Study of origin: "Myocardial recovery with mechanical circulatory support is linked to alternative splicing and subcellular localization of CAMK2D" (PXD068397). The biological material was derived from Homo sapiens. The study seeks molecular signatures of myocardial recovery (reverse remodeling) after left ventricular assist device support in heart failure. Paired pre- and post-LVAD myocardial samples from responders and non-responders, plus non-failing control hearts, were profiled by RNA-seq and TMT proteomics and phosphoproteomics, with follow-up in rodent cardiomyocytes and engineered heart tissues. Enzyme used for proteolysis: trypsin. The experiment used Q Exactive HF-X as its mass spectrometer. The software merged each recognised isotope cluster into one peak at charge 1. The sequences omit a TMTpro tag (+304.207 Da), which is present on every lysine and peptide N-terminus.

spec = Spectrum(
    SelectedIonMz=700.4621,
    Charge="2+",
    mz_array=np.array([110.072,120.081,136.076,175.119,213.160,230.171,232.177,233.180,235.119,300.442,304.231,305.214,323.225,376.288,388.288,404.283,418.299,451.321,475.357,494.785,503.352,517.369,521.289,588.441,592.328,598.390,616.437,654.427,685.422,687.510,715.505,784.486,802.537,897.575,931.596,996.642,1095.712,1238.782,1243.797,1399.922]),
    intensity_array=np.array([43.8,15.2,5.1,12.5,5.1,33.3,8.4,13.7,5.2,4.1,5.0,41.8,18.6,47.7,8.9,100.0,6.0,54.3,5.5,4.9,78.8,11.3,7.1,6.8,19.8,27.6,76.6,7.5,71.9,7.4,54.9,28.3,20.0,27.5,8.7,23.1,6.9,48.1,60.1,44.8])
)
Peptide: VVLVSFK (very strong, 99%)
PTMs: only the fixed ones; Formula: C55[13C]14H116N10[15N]4O15; Precursor error: +0.1 ppm; Explained intensity: 69%; Bond coverage: 6 of 6; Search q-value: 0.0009; Protein's organism: Homo sapiens; Observed mass: 1398.910 Da; Order not fixed by the main ion series: none
Interpreted peaks: 120.08 is Imm-F, 213.16 is internal-VL, 305.21 is intact tag, 376.29 is a1, 404.28 is b1, 451.32 is y1, 475.36 is a2, 503.35 is b2, 588.44 is a3, 598.39 is y2, 616.44 is b3, 685.42 is y3, 687.51 is a4, 715.51 is b4, 784.49 is y4, 802.54 is b5, 897.58 is y5, 931.60 is b6-18, 996.64 is y6, 1399.92 is p